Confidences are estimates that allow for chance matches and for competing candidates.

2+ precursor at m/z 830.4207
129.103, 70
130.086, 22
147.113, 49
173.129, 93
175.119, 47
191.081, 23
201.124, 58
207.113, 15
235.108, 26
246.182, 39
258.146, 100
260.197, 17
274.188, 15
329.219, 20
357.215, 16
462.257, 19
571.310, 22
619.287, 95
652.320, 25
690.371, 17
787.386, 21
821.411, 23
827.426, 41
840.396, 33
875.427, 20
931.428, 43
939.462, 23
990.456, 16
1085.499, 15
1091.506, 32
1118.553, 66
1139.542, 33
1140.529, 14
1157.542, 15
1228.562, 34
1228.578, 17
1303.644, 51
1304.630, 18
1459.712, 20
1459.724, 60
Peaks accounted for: {"y(1) +K": 147.11, "y(2) +V": 246.18, "y(4) +SE": 462.26, "y(6) +DL": 690.37, "y(7) +H": 827.43, "y(9) +YQ": 1118.55, "y(11) +GQ": 1303.64, "y(11)²⁺": 652.32, "y(13) +GV": 1459.71, "b(2) +SI": 201.12, "b(3) +G": 258.15, "b(4) +V": 357.22, "b(10)": 1085.50, "y(1)-H2O": 129.10, "y(1)-NH3": 130.09, "a(2)": 173.13, "a(4)": 329.22, "parent-H2O²⁺": 821.41}
Best hit: SIGVGQYQHDLSEVK - 0.99
Modifications: none
Formula: C72H114N20O25
Explained intensity: 54%
Cleavages seen: 10 of 14
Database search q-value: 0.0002
Protein: S1 motif domain-containing protein (SRIMR7_05930, A0ABY3YZI4)
Position in protein: 475-489
Measured neutral mass: 1658.827 Da
Order not shown by the fragments: S1-I2, G5-Q6, Y7-Q8, S12-E13

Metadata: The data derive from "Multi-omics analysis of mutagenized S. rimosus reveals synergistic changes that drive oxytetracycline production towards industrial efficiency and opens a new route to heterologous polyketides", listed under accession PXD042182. This sample is of Streptomyces rimosus subsp. rimosus origin. The peptides result from digestion with trypsin. Instrument of acquisition: Q Exactive HF. Where isotope peaks gave a fragment's charge, it was converted to its singly charged m/z.